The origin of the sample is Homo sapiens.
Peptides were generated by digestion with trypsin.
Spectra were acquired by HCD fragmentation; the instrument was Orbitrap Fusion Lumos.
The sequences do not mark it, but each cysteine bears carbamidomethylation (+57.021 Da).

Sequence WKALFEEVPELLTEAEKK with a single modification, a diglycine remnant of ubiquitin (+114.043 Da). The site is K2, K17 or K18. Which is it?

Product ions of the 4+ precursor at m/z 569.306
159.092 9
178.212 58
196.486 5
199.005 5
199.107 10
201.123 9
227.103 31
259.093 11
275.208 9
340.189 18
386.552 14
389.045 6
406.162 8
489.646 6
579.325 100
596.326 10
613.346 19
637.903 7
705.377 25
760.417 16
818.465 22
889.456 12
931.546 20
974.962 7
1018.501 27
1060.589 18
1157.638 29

Placement on K2 fits y10++ at 579.325, b7 at 1018.501 and y10 at 1157.638; placement on K17 does not. y10++ at 579.325, b7 at 1018.501 and y10 at 1157.638 can be explained by K2 but not by K18. The site turns out to be K2: WK[+114.0429]ALFEEVPELLTEAEKK.

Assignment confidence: near certain
Peak labels: 159.092 (immonium W), 199.107 (internal PE-CO), 227.103 (internal PE), 259.093 (internal EE), 275.208 (y2), 340.189 (internal PEL), 386.552 (y10+++), 406.162 (internal FEE), 579.325 (y10++), 613.346 (b4), 705.377 (y6), 760.417 (b5), 818.465 (y7), 889.456 (b6), 931.546 (y8), 1018.501 (b7), 1060.589 (y9), 1157.638 (y10)